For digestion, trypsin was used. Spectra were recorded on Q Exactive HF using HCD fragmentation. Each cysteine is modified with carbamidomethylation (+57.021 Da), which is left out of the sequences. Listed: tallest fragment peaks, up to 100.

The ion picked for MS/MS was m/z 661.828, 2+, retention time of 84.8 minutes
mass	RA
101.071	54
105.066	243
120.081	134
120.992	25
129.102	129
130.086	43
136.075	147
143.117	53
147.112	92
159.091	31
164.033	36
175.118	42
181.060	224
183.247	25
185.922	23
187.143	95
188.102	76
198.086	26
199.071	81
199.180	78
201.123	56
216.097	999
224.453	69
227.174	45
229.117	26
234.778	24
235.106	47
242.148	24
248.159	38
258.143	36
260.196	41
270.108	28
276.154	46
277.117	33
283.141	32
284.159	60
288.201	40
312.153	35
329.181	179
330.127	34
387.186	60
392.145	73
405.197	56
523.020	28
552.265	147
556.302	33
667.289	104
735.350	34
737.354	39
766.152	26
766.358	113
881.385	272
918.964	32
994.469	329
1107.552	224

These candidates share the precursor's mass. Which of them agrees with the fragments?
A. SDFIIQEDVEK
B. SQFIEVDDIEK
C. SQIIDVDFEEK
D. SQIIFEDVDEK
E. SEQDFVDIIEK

The answer is C. How many b and y ions does each candidate match? 2 for A, 4 for B, 11 for C, 7 for D and 2 for E.

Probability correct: 99%
Marked peaks: 101.071 imm. Q, 120.081 imm. F, 129.102 y1-H2O, 130.086 y1-NH3, 147.112 y1, 188.102 a2, 198.086 b2-H2O, 199.071 b2-NH3, 199.180 int(II-CO), 201.123 int(ID-CO), 216.097 b2, 227.174 int(II), 229.117 int(ID), 242.148 int(QI), 258.143 y2-H2O, 276.154 y2, 277.117 int(FE), 312.153 b3-NH3, 329.181 b3, 330.127 int(DVD), 387.186 y3-H2O, 392.145 int(DFE), 405.197 y3, 552.265 y4, 667.289 y5, 766.358 y6, 881.385 y7, 994.469 y8, 1107.552 y9